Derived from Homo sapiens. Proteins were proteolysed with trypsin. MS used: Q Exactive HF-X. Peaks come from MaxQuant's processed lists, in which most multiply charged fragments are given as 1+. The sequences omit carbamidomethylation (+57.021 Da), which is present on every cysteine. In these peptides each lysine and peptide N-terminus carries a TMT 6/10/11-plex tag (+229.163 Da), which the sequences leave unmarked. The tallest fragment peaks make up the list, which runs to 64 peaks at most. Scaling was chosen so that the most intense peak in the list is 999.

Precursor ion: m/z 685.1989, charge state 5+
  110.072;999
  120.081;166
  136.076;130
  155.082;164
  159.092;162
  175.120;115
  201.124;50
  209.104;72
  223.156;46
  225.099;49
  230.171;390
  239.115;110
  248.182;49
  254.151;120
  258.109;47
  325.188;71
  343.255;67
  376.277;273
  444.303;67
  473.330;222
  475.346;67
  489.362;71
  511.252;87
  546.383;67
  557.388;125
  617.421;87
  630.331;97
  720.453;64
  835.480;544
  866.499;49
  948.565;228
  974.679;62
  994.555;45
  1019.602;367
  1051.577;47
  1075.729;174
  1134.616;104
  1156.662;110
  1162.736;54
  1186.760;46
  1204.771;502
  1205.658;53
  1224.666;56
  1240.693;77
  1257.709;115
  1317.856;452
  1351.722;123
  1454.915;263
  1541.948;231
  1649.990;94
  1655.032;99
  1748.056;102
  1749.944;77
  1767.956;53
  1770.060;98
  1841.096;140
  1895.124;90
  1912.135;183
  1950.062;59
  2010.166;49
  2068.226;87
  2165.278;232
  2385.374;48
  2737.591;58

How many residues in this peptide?
Its length is 26 residues.

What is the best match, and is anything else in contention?
#1 LTLYDIAHTPGVAADLSHIETKAAVK | 99%

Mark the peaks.
ion	m/z
Imm-H	110.072
b5	835.480
y7	1204.771
y8	1317.856
intact tag	230.171
b7	1019.602
y1	376.277
y9	1454.915
y17	2165.278
y10	1541.948
b6	948.565
y14	1912.135
y6	1075.729
int PG	155.082
y13	1841.096
Imm-Y	136.076
b3	557.388
int PGV	254.151
b9	1257.709
int HT	239.115
b8	1156.662
y11	1655.032
y12	1770.060
y14-NH3	1895.124
int PGVAAD	511.252
y16	2068.226
y4	617.421
b15-H2O	1749.944
int AH	209.104
int PGVA	325.188
b1	343.255
y3	546.383
b2	444.303
y2	475.346
b4	720.453
y5	974.679
b17-H2O	1950.062
b21^2	1224.666
b15	1767.956
int LS	201.124
int SH	225.099
y19-H2O	2385.374
int AAD	258.109
y7-H2O	1186.760

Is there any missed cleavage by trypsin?
Yes; the enzyme missed 1, after K22.

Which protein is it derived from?
Malate dehydrogenase, mitochondrial (MDH2, P40926), residues 53 to 78.